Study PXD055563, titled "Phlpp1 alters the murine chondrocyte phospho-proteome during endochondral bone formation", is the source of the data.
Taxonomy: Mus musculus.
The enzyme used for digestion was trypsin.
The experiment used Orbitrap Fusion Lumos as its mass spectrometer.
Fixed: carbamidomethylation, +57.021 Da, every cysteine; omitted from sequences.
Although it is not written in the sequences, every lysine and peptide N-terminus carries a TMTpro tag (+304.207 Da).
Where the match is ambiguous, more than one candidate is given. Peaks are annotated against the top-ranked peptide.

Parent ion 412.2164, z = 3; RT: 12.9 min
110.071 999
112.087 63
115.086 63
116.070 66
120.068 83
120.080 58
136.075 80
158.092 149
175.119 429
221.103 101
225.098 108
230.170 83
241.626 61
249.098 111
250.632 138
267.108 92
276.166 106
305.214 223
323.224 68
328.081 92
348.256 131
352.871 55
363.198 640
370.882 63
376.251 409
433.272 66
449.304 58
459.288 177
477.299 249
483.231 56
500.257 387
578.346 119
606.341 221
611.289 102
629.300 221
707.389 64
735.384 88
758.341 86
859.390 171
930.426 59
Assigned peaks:
175.119 → y1
276.166 → y2
363.198 → y3
500.257 → y4
250.632 → y4^2
629.300 → y5
758.341 → y6
859.390 → y7
376.251 → b1
477.299 → b2
606.341 → b3
735.384 → b4
158.092 → y1-17
483.231 → y4-17
241.626 → y4-18^2
611.289 → y5-18
459.288 → b2-18
348.256 → a1
449.304 → a2
578.346 → a3
707.389 → a4
225.098 → HS internal
249.098 → EH-18 internal
267.108 → EH internal
110.071 → immonium H
112.087 → immonium R-17
305.214 → intact tag
Possible identities:
1. ATEEHSTR (0.99)
Modified residues: only the fixed ones
Theoretical neutral mass: 1233.6274 Da
Organism: Mus musculus
Order not shown by the fragments: none